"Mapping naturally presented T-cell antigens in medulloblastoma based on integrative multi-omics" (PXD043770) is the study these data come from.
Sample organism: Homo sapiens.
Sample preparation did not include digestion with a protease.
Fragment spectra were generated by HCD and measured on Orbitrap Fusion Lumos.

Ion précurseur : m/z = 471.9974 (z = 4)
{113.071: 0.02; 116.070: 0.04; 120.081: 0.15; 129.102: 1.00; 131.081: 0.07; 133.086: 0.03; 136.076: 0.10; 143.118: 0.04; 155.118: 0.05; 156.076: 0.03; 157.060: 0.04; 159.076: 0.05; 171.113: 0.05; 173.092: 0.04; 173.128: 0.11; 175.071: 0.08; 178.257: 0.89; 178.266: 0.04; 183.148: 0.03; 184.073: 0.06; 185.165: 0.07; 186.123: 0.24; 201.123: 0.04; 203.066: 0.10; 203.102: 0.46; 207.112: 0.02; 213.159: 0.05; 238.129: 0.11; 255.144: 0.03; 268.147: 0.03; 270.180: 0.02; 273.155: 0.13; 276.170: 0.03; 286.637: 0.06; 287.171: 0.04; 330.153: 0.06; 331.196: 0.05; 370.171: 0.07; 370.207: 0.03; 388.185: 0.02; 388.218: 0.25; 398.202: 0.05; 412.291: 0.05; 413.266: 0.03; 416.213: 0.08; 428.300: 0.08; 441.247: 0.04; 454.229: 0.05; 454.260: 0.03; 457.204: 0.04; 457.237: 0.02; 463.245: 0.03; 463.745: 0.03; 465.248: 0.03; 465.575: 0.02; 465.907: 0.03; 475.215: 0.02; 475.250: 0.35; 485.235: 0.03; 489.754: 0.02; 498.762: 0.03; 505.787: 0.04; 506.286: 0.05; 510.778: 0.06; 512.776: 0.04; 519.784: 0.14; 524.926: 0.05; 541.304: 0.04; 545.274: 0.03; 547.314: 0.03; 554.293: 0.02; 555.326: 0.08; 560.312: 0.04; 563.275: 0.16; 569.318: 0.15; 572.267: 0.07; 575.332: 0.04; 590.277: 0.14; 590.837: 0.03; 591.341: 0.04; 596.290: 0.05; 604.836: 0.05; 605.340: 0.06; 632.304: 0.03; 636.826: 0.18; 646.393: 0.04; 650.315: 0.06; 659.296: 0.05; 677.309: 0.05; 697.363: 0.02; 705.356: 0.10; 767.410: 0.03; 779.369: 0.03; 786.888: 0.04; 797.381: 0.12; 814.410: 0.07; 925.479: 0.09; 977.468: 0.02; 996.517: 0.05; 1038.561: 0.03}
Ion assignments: y2 +PS = 203.102, y3 +K = 331.196, y4 +G = 388.218, y5 +S = 475.250, y5 2+ = 238.129, y6 +D = 590.277, y7 +S = 677.309, b2 +GT = 159.076, b3 +K = 287.171, b4 +E = 416.213, b6 +FS = 650.315, b7 +F = 797.381, b8 +K = 925.479, b8 2+ = 463.245, b9 +I = 1038.561, b9 2+ = 519.784, b10 2+ +V = 569.318, b11 2+ +A = 604.836, y4-H2O = 370.207, y5-H2O = 457.237, y6-H2O = 572.267, y6-H2O 2+ = 286.637, y7-H2O = 659.296, y7-H2O 2+ = 330.153, b4-H2O = 398.202, b5-H2O = 545.274, b6-H2O = 632.304, b7-H2O = 779.369, b9-H2O 2+ = 510.778, b10-H2O 2+ = 560.312, a2 = 131.081, int. SGK-H2O = 255.144, int. SGK = 273.155, int. DSGK = 388.185, int. KIVA = 412.291, immonium F = 120.081, b8 2+ iso1 = 463.745, b11 2+ iso1 = 605.340
ID: GTKEFSFKIVASDSGKPS - 99%
Modified residues: none
Molecular formula: C84H133N21O28
Share of listed intensity explained: 40%
Species: Homo sapiens
Measured neutral mass: 1883.960 Da
Order not fixed by the main ion series: G1-T2, F5-S6, P17-S18